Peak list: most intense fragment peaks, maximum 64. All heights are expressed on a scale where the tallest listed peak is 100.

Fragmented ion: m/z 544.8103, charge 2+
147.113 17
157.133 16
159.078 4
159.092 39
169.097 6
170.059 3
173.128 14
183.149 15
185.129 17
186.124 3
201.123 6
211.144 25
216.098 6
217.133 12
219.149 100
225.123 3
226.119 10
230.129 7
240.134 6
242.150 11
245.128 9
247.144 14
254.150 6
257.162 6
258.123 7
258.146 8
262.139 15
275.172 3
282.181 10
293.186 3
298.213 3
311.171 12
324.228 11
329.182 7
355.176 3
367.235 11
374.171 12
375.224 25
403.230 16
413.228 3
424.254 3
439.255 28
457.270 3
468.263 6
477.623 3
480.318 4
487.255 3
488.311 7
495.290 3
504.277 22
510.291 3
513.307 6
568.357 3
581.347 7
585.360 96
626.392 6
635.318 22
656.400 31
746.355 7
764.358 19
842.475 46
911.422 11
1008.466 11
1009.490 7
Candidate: FVWAPLIDK
Probability correct: 0.99
Formula: C55H81N11O12
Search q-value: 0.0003
Protein: MFS transporter (B9G79_16650, A0A1Z3NCC5)
Residues: 73-81
Species: Bdellovibrio bacteriovorus
Measured neutral mass: 1087.606 Da
Assigned peaks:
| m/z | ion |
|---|---|
| 219.149 | a2 |
| 585.360 | y5 |
| 842.475 | y7 |
| 159.092 | Imm-W |
| 656.400 | y6 |
| 439.255 | PLID internal |
| 211.144 | PL internal |
| 375.224 | y3 |
| 147.113 | y1 |
| 262.139 | y2 |
| 183.149 | PL-CO internal |
| 247.144 | b2 |
| 324.228 | PLI internal |
| 282.181 | APL internal |
| 258.123 | WA internal |
| 230.129 | WA-CO internal |
| 488.311 | y4 |
| 468.263 | WAPL internal |
| 169.097 | AP internal |
| 355.176 | WAP internal |
| 413.228 | y7-NH3^2 |
| 293.186 | y5^2 |

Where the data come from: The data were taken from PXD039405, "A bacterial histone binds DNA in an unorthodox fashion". Recorded for this sample: organism: Bdellovibrio bacteriovorus; material: cells; extract: whole cell extract; method: Q Exactive, HCD, 120 min gradient. Cleaved with trypsin. The fragments were produced by HCD.